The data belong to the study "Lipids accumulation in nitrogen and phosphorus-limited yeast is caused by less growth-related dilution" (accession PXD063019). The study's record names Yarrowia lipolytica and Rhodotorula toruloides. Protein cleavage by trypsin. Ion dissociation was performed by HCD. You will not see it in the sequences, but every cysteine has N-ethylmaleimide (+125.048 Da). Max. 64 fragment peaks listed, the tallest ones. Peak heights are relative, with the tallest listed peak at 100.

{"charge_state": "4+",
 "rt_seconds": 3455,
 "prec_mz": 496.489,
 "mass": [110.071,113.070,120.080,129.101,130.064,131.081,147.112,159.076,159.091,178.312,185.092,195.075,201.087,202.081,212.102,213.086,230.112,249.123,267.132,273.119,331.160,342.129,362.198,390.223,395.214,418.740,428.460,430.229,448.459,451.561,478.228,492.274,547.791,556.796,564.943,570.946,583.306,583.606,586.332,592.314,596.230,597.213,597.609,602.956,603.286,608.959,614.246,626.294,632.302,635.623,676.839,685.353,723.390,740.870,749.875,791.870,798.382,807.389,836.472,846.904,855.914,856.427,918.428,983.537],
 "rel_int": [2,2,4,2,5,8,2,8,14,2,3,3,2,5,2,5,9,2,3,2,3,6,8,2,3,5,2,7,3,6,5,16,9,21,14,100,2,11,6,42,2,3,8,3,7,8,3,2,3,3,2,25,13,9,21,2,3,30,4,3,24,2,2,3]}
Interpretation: ASNPDEWAEFLHRPGEK 0.99
Modified residues: none
Formula: C88H127N25O28
Calculated monoisotopic mass: 1981.9282 Da
Backbone bonds with an ion: 13 of 16
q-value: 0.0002
Precursor neutral mass: 1981.927 Da
Residues whose order the peaks leave open: A1-S2, P14-E16
Marked peaks: y(1) at 147.112; y(4) at 430.229; y(5) at 586.332; y(6) at 723.390; y(6)^2+ at 362.198; y(7) at 836.472; y(7)^2+ at 418.740; y(8) at 983.537; y(8)^2+ at 492.274; y(9)^2+ at 556.796; y(10)^2+ at 592.314; y(10)^3+ at 395.214; y(11)^2+ at 685.353; y(12)^2+ at 749.875; y(13)^2+ at 807.389; y(14)^2+ at 855.914; y(14)^3+ at 570.946; y(14)^4+ at 428.460; y(15)^3+ at 608.959; b(2) at 159.076; b(3) at 273.119; b(6) at 614.246; y(1)-H2O at 129.101; y(9)-H2O^2+ at 547.791; y(10)-H2O^2+ at 583.306; y(11)-NH3^2+ at 676.839; y(12)-H2O^2+ at 740.870; y(13)-H2O^2+ at 798.382; y(14)-H2O^2+ at 846.904; b(6)-H2O at 596.230; b(6)-NH3 at 597.213; a(2) at 131.081; PD-CO internal at 185.092; AE internal at 201.087; SN internal at 202.081; NP internal at 212.102; PD internal at 213.086; PDE internal at 342.129; imm(H) at 110.071; imm(F) at 120.080; imm(W) at 159.091